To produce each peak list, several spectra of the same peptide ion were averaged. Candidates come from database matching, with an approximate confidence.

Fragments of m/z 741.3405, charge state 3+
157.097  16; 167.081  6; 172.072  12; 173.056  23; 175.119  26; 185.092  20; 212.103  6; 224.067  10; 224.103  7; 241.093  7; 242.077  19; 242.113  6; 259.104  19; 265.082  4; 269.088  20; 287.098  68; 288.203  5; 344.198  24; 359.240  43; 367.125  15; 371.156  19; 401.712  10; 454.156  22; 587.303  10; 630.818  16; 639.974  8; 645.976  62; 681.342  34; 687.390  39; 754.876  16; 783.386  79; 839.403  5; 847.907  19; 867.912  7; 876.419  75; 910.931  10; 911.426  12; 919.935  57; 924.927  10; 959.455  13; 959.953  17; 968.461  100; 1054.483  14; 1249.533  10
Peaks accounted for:
* 157.097 = int. GV
* 167.081 = int. PS-H2O
* 172.072 = int. GN
* 173.056 = b(2)
* 175.119 = y(1)
* 185.092 = int. PS
* 212.103 = int. NP
* 224.103 = int. PSG-H2O
* 242.113 = int. PSG
* 259.104 = a(3)
* 269.088 = b(3)-H2O
* 287.098 = b(3)
* 288.203 = y(2)
* 344.198 = y(6) 2+
* 359.240 = y(3)
* 367.125 = b(4)-NH3
* 371.156 = int. PSGE
* 401.712 = y(7) 2+
* 454.156 = b(5)-NH3
* 587.303 = y(11) 2+
* 630.818 = y(12) 2+
* 645.976 = y(19) 3+
* 681.342 = y(13) 2+
* 687.390 = y(6)
* 754.876 = y(14) 2+
* 783.386 = y(15) 2+
* 839.403 = y(16)-NH3 2+
* 847.907 = y(16) 2+
* 867.912 = y(17)-NH3 2+
* 876.419 = y(17) 2+
* 910.931 = y(18)-H2O 2+
* 911.426 = y(18)-NH3 2+
* 919.935 = y(18) 2+
* 959.455 = y(19)-H2O 2+
* 959.953 = y(19)-NH3 2+
* 968.461 = y(19) 2+
Sequences that fit:
1) N[Deamidated]GNPSGEGFTSGVTNN[Deamidated]GRDALR	0.70
2) NGN[Deamidated]PSGEGFTSGVTNN[Deamidated]GRDALR	0.30
Protein match: Outer membrane porin C (ompC, P06996)
Position in protein: 174-195
Species: Escherichia coli

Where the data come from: Organism(s): Escherichia coli. Tandem mass spectra were obtained by HCD.